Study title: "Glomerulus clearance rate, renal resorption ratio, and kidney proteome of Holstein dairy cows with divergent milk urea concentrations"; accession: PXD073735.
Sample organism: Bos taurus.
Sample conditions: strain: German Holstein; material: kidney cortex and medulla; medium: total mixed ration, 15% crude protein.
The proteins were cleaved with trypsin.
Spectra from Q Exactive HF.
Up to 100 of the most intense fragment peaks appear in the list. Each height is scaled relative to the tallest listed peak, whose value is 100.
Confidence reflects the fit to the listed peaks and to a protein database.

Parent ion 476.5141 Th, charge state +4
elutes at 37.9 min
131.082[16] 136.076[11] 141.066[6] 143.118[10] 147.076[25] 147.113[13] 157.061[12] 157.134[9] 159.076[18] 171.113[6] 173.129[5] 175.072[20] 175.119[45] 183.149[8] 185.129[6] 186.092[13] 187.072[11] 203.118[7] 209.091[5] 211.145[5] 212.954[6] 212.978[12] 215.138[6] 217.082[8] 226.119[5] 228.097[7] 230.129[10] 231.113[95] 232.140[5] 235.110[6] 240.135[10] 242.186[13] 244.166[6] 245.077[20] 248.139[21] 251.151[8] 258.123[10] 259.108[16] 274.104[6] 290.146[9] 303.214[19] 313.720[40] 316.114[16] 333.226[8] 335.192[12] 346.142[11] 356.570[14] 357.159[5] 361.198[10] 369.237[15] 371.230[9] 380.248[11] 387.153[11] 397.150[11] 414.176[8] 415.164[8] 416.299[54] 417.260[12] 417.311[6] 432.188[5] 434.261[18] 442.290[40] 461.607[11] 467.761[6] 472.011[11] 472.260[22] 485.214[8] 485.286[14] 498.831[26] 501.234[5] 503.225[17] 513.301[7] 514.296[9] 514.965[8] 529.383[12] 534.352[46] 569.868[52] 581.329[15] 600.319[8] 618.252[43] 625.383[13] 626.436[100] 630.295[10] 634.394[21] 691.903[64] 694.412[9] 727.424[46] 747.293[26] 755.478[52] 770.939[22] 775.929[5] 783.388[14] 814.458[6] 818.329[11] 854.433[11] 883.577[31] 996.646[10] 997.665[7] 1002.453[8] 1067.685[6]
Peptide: QFSSADEAALKEPIIKR 99%
Monoisotopic mass: 1902.0211 Da | Matched intensity: 73% | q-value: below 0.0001 | Protein match: Methylcrotonoyl-CoA carboxylase beta chain, mitochondrial (MCCC2, E1BPP6) | Species: Bos taurus | Neutral mass: 1902.027 Da
Fragment assignments:
* 131.082 = int. SA-28
* 141.066 = int. SA-18
* 147.076 = int. SS-28
* 157.061 = int. SS-18
* 157.134 = int. AL-28
* 159.076 = int. SA
* 175.072 = int. SS
* 175.119 = y1
* 183.149 = int. PI-28
* 185.129 = int. AL
* 187.072 = int. AD
* 211.145 = int. PI
* 217.082 = int. DE-28
* 235.110 = int. FS
* 242.186 = int. LK
* 245.077 = int. DE
* 248.139 = a2
* 258.123 = b2-18
* 259.108 = b2-17
* 274.104 = int. SAD
* 303.214 = y2
* 313.720 = y5^2
* 316.114 = int. ADE
* 346.142 = b3-17
* 356.570 = y9^3
* 369.237 = y6-18^2
* 371.230 = int. LKE
* 380.248 = y10^3
* 387.153 = int. ADEA
* 416.299 = y3
* 432.188 = b4-18
* 442.290 = y7^2
* 461.607 = y12^3
* 472.011 = parent-18^4
* 472.260 = parent-17^4
* 485.286 = y13^3
* 498.831 = y8^2
* 503.225 = b5-18
* 514.296 = y14^3
* 529.383 = y4
* 534.352 = y9^2
* 569.868 = y10^2
* 618.252 = b6-18
* 625.383 = y11-18^2
* 626.436 = y5
* 630.295 = b12-18^2
* 634.394 = y11^2
* 691.903 = y12^2
* 727.424 = y13^2
* 747.293 = b7-18
* 755.478 = y6
* 770.939 = y14^2
* 814.458 = y15^2
* 818.329 = b8-18
* 883.577 = y7
* 996.646 = y8
* 1002.453 = b10-18
* 1067.685 = y9
Probably mixed in: EELFVTSK [z=2] - y1 147.113, y3 335.192, y4 434.261, y5 581.329, y6 694.412